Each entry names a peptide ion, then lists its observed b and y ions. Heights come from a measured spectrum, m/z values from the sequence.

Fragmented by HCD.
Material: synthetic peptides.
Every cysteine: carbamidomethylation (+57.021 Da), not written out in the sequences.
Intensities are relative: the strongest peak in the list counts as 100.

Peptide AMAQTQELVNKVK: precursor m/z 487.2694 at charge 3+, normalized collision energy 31
147.113|18 (y(1)+),
203.085|40 (b(2)+),
246.181|10 (y(2)+),
274.122|5 (b(3)+),
294.197|2 (y(5)++),
350.739|2 (y(6)++),
374.276|6 (y(3)+),
402.181|3 (b(4)+),
479.290|4 (y(8)++),
488.319|23 (y(4)+),
503.228|1 (b(5)+),
529.814|35 (y(9)++),
587.388|27 (y(5)+),
593.843|18 (y(10)++),
629.362|100 (y(11)++),
694.882|17 (y(12)++),
700.472|20 (y(6)+),
760.329|2 (b(7)+),
829.514|22 (y(7)+),
957.573|12 (y(8)+),
1058.620|28 (y(9)+)

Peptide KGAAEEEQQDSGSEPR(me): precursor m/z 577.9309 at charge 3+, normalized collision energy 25
189.135|2 (y(1)+),
251.635|1 (y(4)++),
257.161|6 (b(3)+),
280.145|1 (y(5)++),
286.187|47 (y(2)+),
323.661|8 (y(6)++),
328.198|15 (b(4)+),
358.167|13 (b(7)++),
381.175|3 (y(7)++),
415.230|16 (y(3)+),
422.196|31 (b(8)++),
445.204|11 (y(8)++),
457.241|26 (b(5)+),
486.225|20 (b(9)++),
502.262|34 (y(4)+),
509.233|4 (y(9)++),
543.739|31 (b(10)++),
559.283|95 (y(5)+),
586.283|41 (b(6)+),
587.255|20 (b(11)++),
615.765|2 (b(12)++),
646.315|100 (y(6)+),
659.281|2 (b(13)++),
715.326|70 (b(7)+),
761.342|100 (y(7)+),
843.384|64 (b(8)+),
889.401|29 (y(8)+),
971.443|14 (b(9)+),
1086.470|10 (b(10)+),
1173.502|1 (b(11)+)

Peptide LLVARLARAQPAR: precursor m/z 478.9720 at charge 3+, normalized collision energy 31
175.119|100 (y(1)+),
227.175|83 (b(2)+),
326.244|7 (b(3)+),
343.209|27 (y(3)+),
385.225|7 (y(7)++),
441.767|23 (y(8)++),
447.306|37 (b(8)++),
471.267|10 (y(4)+),
482.824|7 (b(9)++),
542.305|37 (y(5)+),
555.336|13 (y(10)++),
595.380|7 (b(11)++),
604.870|37 (y(11)++),
630.899|77 (b(12)++),
661.412|7 (y(12)++)

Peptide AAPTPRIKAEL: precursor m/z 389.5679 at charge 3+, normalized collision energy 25
132.102|2 (y(1)+),
143.081|15 (b(2)+),
413.761|9 (y(7)++),
464.285|7 (y(8)++),
512.811|100 (y(9)++),
548.330|7 (y(10)++),
826.515|15 (y(7)+),
927.562|2 (y(8)+)

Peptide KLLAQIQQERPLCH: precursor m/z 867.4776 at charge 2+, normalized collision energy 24
156.077|41 (y(1)+),
242.186|7 (b(2)+),
316.107|23 (y(2)+),
355.270|21 (b(3)+),
426.307|22 (b(4)+),
526.244|53 (y(4)+),
554.366|26 (b(5)+),
667.450|40 (b(6)+),
682.345|35 (y(5)+),
690.346|26 (y(11)++),
709.928|10 (b(12)++),
746.888|91 (y(12)++),
789.943|100 (b(13)++),
795.509|15 (b(7)+),
803.430|57 (y(13)++),
811.388|32 (y(6)+),
923.567|11 (b(8)+),
939.447|38 (y(7)+),
1052.610|18 (b(9)+),
1067.505|61 (y(8)+),
1180.589|34 (y(9)+),
1208.711|29 (b(10)+),
1308.648|21 (y(10)+),
1379.685|16 (y(11)+),
1418.848|10 (b(12)+)

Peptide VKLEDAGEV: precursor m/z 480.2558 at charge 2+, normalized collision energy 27
118.086|78 (y(1)+),
228.171|16 (b(2)+),
247.129|4 (y(2)+),
304.150|4 (y(3)+),
328.684|2 (b(6)++),
341.255|4 (b(3)+),
357.195|3 (b(7)++),
375.187|2 (y(4)+),
421.716|10 (b(8)++),
470.297|11 (b(4)+),
490.214|4 (y(5)+),
585.324|11 (b(5)+),
619.257|1 (y(6)+),
656.361|16 (b(6)+),
713.383|38 (b(7)+),
732.341|6 (y(7)+),
842.425|100 (b(8)+),
860.436|10 (y(8)+)

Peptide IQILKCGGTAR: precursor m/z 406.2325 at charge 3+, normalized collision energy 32
175.119|11 (y(1)+),
242.150|26 (b(2)+),
246.156|3 (y(2)+),
311.142|3 (y(6)++),
347.204|3 (y(3)+),
355.234|3 (b(3)+),
375.190|38 (y(7)++),
404.225|7 (y(4)+),
431.732|18 (y(8)++),
461.247|44 (y(5)+),
488.274|8 (y(9)++),
552.303|3 (y(10)++),
621.277|100 (y(6)+),
749.372|42 (y(7)+),
862.456|22 (y(8)+)

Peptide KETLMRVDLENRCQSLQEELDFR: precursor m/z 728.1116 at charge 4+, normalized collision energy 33
175.119|24 (y(1)+),
258.145|3 (b(2)+),
322.187|100 (y(2)+),
437.214|6 (y(3)+),
487.260|2 (b(8)++),
550.298|7 (y(4)+),
620.973|5 (b(15)+++),
658.668|3 (b(16)+++),
679.341|11 (y(5)+),
701.354|3 (b(17)+++),
808.384|12 (y(6)+),
847.899|8 (y(13)++),
851.085|7 (y(20)+++),
863.420|4 (b(21)+++),
884.767|32 (y(21)+++),
887.440|3 (b(14)++),
927.781|44 (y(22)+++),
930.956|3 (b(15)++),
936.442|7 (y(7)+),
968.963|9 (y(15)++),
973.514|6 (b(8)+),
987.498|7 (b(16)++),
1026.476|3 (y(16)++),
1051.528|4 (b(17)++),
1116.049|4 (b(18)++)

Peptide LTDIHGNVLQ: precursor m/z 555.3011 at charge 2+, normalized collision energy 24
147.076|100 (y(1)+),
215.139|5 (b(2)+),
260.160|29 (y(2)+),
330.166|2 (b(3)+),
359.229|1 (y(3)+),
425.725|11 (b(8)++),
473.272|3 (y(4)+),
482.267|6 (b(9)++),
580.309|5 (b(5)+),
637.330|2 (b(6)+),
667.352|2 (y(6)+),
751.373|7 (b(7)+),
850.442|53 (b(8)+),
895.463|8 (y(8)+),
963.526|60 (b(9)+),
996.511|4 (y(9)+)

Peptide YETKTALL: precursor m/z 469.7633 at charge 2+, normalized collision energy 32
132.102|100 (y(1)+),
245.186|32 (y(2)+),
293.113|66 (b(2)+),
316.223|1 (y(3)+),
347.674|4 (b(6)++),
394.161|10 (b(3)+),
404.216|2 (b(7)++),
417.271|7 (y(4)+),
522.256|5 (b(4)+),
545.366|18 (y(5)+),
623.304|10 (b(5)+),
646.413|78 (y(6)+),
694.341|35 (b(6)+),
775.456|25 (y(7)+),
807.425|17 (b(7)+)

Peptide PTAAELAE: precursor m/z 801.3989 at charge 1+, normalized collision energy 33
199.108|21 (b(2)+),
219.098|13 (y(2)+),
270.145|46 (b(3)+),
332.182|7 (y(3)+),
341.182|67 (b(4)+),
470.225|100 (b(5)+),
583.309|46 (b(6)+),
654.346|16 (b(7)+)

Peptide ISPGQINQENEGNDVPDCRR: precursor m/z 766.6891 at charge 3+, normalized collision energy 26
201.123|25 (b(2)+),
246.129|8 (y(3)++),
401.703|25 (y(6)++),
730.813|8 (y(12)++),
794.842|8 (y(13)++),
851.864|42 (y(14)++),
908.406|42 (y(15)++),
972.435|8 (y(16)++),
1000.946|25 (y(17)++),
1049.472|100 (y(18)++)

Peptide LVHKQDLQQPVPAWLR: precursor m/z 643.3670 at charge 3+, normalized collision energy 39
175.119|24 (y(1)+),
213.160|4 (b(2)+),
288.203|5 (y(2)+),
321.690|8 (y(5)++),
350.219|17 (b(3)+),
361.203|5 (b(6)++),
417.745|3 (b(7)++),
474.282|6 (y(3)+),
478.314|3 (b(4)+),
481.775|3 (b(8)++),
545.319|9 (y(4)+),
594.330|3 (b(10)++),
606.372|3 (b(5)+),
642.372|100 (y(5)+),
643.864|3 (b(11)++),
721.399|8 (b(6)+),
741.441|6 (y(6)+),
834.483|5 (b(7)+),
838.493|67 (y(7)+),
962.542|5 (b(8)+),
966.552|6 (y(8)+),
1090.600|2 (b(9)+),
1094.611|1 (y(9)+)